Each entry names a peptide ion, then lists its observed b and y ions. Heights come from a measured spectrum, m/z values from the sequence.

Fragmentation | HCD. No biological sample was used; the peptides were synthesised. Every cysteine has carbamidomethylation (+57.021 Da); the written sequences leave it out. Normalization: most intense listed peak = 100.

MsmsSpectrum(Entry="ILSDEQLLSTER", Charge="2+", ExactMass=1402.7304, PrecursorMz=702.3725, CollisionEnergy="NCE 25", data=[
    (1177.570,100,"y10"),
    (227.175,38,"b2"),
    (492.241,38,"y4"),
    (605.325,28,"y5"),
    (718.409,19,"y6"),
    (846.468,16,"y7"),
    (1090.537,14,"y9"),
    (645.830,11,"y11++"),
    (686.336,10,"b6"),
    (799.420,10,"b7"),
    (975.511,10,"y8"),
    (405.209,8,"y3"),
    (1290.654,8,"y11"),
    (314.207,6,"b3"),
    (589.288,6,"y10++"),
    (912.504,5,"b8"),
    (429.234,4,"b4"),
    (558.277,4,"b5"),
    (175.119,3,"y1"),
    (304.162,3,"y2")
])

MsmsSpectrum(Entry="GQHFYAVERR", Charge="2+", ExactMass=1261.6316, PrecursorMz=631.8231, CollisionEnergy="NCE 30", data=[
    (175.119,100,"y1"),
    (539.283,97,"y8++"),
    (331.220,75,"y2"),
    (323.146,71,"b3"),
    (1088.527,56,"b9"),
    (932.426,53,"b8"),
    (793.432,45,"y6"),
    (470.215,42,"b4"),
    (940.500,30,"y7"),
    (633.278,24,"b5"),
    (630.368,10,"y5"),
    (704.315,10,"b6"),
    (803.383,10,"b7"),
    (559.331,9,"y4")
])

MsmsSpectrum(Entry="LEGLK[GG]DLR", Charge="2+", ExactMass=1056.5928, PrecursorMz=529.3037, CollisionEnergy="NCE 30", data=[
    (815.473,100,"y6"),
    (645.368,31,"y4"),
    (243.134,30,"b2"),
    (408.240,26,"y6++"),
    (944.516,19,"y7"),
    (403.230,15,"y3"),
    (300.155,14,"b3"),
    (472.762,13,"y7++"),
    (288.203,11,"y2"),
    (175.119,10,"y1"),
    (379.730,8,"y5++"),
    (758.452,8,"y5"),
    (323.188,4,"y4++"),
    (770.404,3,"b6")
])